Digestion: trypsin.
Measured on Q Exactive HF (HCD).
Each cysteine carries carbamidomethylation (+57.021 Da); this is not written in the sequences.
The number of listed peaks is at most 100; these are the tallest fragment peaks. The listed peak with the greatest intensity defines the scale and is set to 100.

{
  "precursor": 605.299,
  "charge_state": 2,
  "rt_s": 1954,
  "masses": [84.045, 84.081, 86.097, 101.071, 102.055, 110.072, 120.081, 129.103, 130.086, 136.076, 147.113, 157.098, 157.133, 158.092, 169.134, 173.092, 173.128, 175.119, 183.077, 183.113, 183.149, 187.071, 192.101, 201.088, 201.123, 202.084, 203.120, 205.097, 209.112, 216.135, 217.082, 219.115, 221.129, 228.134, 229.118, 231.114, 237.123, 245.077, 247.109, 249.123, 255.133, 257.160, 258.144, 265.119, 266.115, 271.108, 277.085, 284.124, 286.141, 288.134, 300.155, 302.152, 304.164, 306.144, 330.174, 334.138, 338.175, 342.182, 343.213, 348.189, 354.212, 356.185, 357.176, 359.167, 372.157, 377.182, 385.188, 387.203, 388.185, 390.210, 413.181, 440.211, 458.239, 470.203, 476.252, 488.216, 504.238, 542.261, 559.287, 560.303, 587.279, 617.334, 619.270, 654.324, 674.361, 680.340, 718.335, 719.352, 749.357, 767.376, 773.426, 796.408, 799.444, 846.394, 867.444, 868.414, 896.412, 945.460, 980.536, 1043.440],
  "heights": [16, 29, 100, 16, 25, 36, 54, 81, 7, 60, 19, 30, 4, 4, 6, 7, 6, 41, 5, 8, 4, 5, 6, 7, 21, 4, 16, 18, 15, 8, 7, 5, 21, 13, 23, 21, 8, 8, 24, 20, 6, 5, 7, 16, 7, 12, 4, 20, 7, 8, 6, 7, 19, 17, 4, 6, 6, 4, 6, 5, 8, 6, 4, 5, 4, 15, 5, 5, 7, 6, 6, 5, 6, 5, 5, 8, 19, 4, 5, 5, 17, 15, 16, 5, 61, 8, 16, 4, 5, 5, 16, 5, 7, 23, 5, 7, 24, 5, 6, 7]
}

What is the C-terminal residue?
Arginine, R.

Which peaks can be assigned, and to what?
imm(Y) 136.076, y1 175.119, imm(E) 102.055, b2-H2O 247.109, y7 846.394, y4 504.238, y2 304.164, y5 619.270, imm(E-H2O) 84.045, imm(Q) 101.071, b2 265.119, y6 718.335, a2 237.123, y8 945.460, y1-NH3 158.092

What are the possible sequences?
YTVQVDAEER, high, 99%

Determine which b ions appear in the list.
b2.

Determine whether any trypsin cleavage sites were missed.
It has none.